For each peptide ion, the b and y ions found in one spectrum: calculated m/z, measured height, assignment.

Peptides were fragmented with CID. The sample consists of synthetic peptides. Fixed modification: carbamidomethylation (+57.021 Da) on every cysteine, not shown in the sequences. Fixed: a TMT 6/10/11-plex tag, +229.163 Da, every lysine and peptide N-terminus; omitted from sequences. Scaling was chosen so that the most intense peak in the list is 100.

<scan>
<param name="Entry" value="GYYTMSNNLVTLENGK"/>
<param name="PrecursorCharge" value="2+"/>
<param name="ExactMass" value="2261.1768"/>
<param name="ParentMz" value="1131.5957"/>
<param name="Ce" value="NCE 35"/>
<mz>376.276 433.297 450.255 547.340 613.318 676.383 714.366 789.467 845.406 890.514 932.439 988.503 989.583 1046.481 1102.667 1160.524 1216.710 1273.608 1330.753 1372.677 1417.785 1473.724 1548.825 1586.809 1649.873 1715.851 1812.936 1829.894 1886.916</mz>
<ab>10 19 19 43 36 38 48 48 67 100 38 2 74 33 38 64 21 67 33 93 36 26 29 12 21 21 14 12 12</ab>
<annotation>"y1" "y2" "b2" "y3" "b3" "y4" "b4" "y5" "b5" "y6" "b6" "y15++" "y7" "b7" "y8" "b8" "y9" "b9" "y10" "b10" "y11" "b11" "y12" "b12" "y13" "b13" "y14" "b14" "b15"</annotation>
</scan>

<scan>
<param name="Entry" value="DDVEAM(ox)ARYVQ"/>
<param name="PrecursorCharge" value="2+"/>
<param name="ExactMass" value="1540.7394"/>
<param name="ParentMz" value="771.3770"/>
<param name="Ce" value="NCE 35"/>
<mz>246.145 345.197 409.208 460.224 559.292 565.309 567.277 636.346 648.808 688.335 698.342 759.372 783.382 854.419 906.408 977.445 983.461 1082.530 1133.546 1197.557 1395.678</mz>
<ab>2 30 1 100 20 6 21 10 23 55 94 11 4 29 8 5 13 47 19 17 3</ab>
<annotation>"y2" "b1" "y3" "b2" "b3" "y4" "b8++" "y5" "b9++" "b4" "b10++" "b5" "y6" "y7" "b6" "b7" "y8" "y9" "b8" "y10" "b10"</annotation>
</scan>

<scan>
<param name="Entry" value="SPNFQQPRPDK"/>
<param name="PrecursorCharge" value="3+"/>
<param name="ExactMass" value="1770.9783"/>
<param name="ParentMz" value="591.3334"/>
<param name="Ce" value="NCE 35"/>
<mz>188.642 294.681 317.202 376.276 414.255 421.258 485.288 491.303 528.298 549.317 622.851 641.349 675.366 679.873 698.862 728.399 803.425 841.509 931.484</mz>
<ab>2 2 18 48 2 11 4 2 16 4 6 1 5 5 60 100 10 4 13</ab>
<annotation>"y1++" "y3++" "b1" "y1" "b2" "y5++" "y6++" "y2" "b3" "y7++" "y8++" "b9++" "b4" "y9++" "b10++" "y10++" "b5" "y5" "b6"</annotation>
</scan>